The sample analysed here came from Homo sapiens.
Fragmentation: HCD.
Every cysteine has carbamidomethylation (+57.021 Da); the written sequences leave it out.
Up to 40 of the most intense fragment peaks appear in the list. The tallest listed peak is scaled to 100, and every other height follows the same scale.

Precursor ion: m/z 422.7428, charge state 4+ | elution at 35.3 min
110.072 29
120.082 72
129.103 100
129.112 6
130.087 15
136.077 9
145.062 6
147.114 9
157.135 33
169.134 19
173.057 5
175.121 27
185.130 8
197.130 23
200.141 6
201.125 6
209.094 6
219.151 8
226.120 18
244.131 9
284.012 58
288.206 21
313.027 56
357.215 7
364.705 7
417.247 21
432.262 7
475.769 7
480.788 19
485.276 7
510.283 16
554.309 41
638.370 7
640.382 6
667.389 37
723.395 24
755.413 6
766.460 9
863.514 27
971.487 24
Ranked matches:
- SRLKQDPPVIHELR	90%
PTMs: none
Formula: C74H126N24O21
Calculated monoisotopic mass: 1686.9529 Da
Precursor mass error: -6.4 ppm
Intensity explained: 31%
Protein: DnaJ homolog subfamily B member 4 (DNAJB4, Q9UDY4)
Observed mass: 1686.942 Da
Fragment ions:
- 110.072: immonium H
- 175.121: y1
- 288.206: y2
- 364.705: b6²⁺
- 417.247: y3
- 432.262: y7²⁺
- 480.788: y8²⁺
- 485.276: int LKQD
- 554.309: y4
- 667.389: y5
- 766.460: y6
- 863.514: y7